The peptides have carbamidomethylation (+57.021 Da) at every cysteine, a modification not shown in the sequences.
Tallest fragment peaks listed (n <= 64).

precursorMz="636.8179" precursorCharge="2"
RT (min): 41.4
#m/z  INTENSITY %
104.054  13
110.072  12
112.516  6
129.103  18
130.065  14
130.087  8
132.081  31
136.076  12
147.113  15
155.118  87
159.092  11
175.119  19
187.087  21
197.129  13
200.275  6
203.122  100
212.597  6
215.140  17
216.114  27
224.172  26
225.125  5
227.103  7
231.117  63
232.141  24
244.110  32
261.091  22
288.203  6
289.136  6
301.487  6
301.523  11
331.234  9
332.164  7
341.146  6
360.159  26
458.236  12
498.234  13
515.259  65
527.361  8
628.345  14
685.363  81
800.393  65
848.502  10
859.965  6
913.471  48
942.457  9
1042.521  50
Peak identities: 104.054: immonium M, 175.119: y1, 203.122: a2, 227.103: internal PE, 231.117: b2, 232.141: y2, 261.091: internal ME, 332.164: a3, 341.146: internal GPEG, 360.159: b3, 458.236: y4, 498.234: y5-NH3, 515.259: y5, 628.345: y6, 685.363: y7, 800.393: y8, 913.471: y9, 1042.521: y10
What it could be: {"VMEIDGLGPEGR": 0.99}
Mods: none
Formula: C53H89N15O19S
Theoretical neutral mass: 1271.6180 Da
Precursor mass error: +2.6 ppm
Cleavages seen: 9 of 11
Precursor neutral mass: 1271.621 Da

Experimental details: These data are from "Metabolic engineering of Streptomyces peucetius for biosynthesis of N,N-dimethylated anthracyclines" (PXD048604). The sample was taken from Streptomyces peucetius subsp. caesius. The protein sample was treated with trypsin for digestion. Fragmentation by HCD; spectra measured on Q Exactive HF.